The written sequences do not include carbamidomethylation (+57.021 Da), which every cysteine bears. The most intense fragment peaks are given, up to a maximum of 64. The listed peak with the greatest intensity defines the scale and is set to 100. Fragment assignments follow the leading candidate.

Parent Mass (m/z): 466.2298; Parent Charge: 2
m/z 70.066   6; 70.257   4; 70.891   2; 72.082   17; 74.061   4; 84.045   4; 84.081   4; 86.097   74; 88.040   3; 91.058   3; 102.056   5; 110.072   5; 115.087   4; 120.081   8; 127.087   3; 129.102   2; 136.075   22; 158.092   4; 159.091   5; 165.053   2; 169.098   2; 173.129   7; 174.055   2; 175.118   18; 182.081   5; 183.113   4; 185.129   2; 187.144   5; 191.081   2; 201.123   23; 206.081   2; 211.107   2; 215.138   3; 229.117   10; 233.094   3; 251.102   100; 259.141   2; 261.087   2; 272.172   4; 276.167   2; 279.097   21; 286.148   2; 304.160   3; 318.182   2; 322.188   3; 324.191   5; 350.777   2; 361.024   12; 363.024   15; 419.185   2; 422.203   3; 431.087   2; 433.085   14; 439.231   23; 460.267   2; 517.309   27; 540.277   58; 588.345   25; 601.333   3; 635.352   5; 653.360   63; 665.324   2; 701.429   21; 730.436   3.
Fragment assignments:
y1 +R	175.118
y2 +T	276.167
y3 +Y	439.231
y4 +T	540.277
y5 +L	653.360
b2 +DY	279.097
y1-NH3	158.092
y2-NH3	259.141
y3-NH3	422.203
y5-H2O	635.352
y5-H2O++	318.182
b2-H2O	261.087
a1	88.040
a2	251.102
LT-CO internal	187.144
LT internal	215.138
immonium T	74.061
immonium L/I	86.097
immonium Y	136.075
Suggested sequence: DYLTYTR - very high, 99%
Mods: none | Share of listed intensity explained: 59% | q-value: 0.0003 | Residues the ladder does not order: D1-Y2

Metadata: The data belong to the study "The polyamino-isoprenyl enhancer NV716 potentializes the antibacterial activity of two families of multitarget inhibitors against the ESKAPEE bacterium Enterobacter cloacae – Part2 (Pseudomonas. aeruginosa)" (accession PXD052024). This sample is of Pseudomonas aeruginosa BWHPSA046 origin. Sample details: strain: PAO1; material: total cell lysate; extract: streptavidin enrichment of desthiobiotin-clicked proteins. Digest: trypsin. Source instrument: Q Exactive Plus. Fragments with a clear isotope pattern were recalculated as singly charged ions.